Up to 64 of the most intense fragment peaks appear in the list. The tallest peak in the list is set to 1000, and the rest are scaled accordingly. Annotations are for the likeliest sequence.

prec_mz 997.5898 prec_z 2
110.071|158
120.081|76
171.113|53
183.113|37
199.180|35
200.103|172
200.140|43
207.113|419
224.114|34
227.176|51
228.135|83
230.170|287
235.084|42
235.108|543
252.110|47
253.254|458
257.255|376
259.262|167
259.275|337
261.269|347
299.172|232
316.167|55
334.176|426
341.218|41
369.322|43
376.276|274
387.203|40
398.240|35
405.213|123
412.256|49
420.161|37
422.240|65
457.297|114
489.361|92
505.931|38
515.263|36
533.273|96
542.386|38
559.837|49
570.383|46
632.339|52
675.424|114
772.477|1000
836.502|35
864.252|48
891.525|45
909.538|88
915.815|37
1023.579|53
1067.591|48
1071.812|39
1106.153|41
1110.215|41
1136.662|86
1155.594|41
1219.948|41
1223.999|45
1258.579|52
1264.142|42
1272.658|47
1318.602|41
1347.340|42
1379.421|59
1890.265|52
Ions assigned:
Imm-H	110.071
Imm-F	120.081
int(VA)	171.113
int(II-28)	199.180
int(AQ)	200.103
int(QV-28)	200.140
a2	207.113
int(NH-28)	224.114
int(II)	227.176
int(QV)	228.135
cleaved tag	230.170
b2	235.108
int(NH)	252.110
int(VAQ)	299.172
b3-18	316.167
b3	334.176
int(QVI)	341.218
y1	376.276
b4-18	387.203
int(VAQV)	398.240
b4	405.213
int(AQVI)	412.256
y2	489.361
b5-18	515.263
b5	533.273
b6	632.339
y4	675.424
y5	772.477
y6-18	891.525
y6	909.538
y7	1023.579
y8	1136.662
First choice: SFVAQVIILNHPGEIK[TMT6plex]
Posterior probability: 99%
Alternatives: none
Modified residues: a TMT 6/10/11-plex tag on K16
Chemical formula: C90[13C]4H153N22[15N]O24
Calculated mass: 1993.1563 Da
Precursor mass error: +4.4 ppm
Share of listed intensity explained: 63%
Bond coverage: 12 of 15
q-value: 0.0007
Precursor neutral mass: 1993.165 Da

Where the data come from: Sample organism: Mytilus galloprovincialis. Hemolymph pools centrifuged into hemocytes and serum; urea/thiourea/CHAPS lysis, acetone precipitation, TCEP/IAA, trypsin digestion; TMT-10plex labelling (5 control, 5 infected), high-pH reversed-phase fractionation into 8 fractions; nanoLC-MS/MS on LTQ-Orbitrap Elite. enzyme=trypsin. The experiment used LTQ Orbitrap Elite as its mass spectrometer.